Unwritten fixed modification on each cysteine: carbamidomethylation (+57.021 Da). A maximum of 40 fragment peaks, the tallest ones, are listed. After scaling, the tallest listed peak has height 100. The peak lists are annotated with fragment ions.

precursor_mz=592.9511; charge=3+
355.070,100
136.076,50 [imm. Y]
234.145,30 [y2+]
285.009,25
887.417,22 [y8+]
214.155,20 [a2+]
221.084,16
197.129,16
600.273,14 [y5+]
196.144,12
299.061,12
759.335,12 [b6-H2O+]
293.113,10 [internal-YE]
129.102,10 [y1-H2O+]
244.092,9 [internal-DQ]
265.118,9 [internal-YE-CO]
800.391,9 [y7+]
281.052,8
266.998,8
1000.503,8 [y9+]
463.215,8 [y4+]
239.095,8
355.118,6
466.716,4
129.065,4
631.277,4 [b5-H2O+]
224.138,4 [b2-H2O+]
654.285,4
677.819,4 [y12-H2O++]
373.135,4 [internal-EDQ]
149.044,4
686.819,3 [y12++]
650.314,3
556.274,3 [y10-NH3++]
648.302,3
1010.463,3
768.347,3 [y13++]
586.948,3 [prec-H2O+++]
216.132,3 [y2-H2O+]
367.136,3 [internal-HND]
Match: QIYEDQLSSLHNDSK
Confidence: confident
Elemental formula: C75H117N21O29 | Calculated mass: 1775.8326 Da | Mass error: -0.6 ppm | Bond coverage: 8 of 14 | Protein match: Sulfate adenylyltransferase subunit 1 (cysN, Q8X7X7) | Taxon: Escherichia coli | Order not shown by the fragments: Q1-I2, E4-Q6, S9-L10, N12-D13, S14-K15

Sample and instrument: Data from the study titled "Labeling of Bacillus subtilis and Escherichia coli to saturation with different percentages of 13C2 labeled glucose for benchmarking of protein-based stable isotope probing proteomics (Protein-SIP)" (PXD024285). Species in the dataset: Escherichia coli and Bacillus subtilis subsp. subtilis 6051-HGW. Conditions of this sample: strain: K12; material: cells; medium: M9 minimal medium with glucose; treatment: glucose-2-13C labeling; dose: 0% 13C2 glucose (natural abundance). Digested with trypsin. Spectra from Q Exactive Plus, fragmentation method HCD.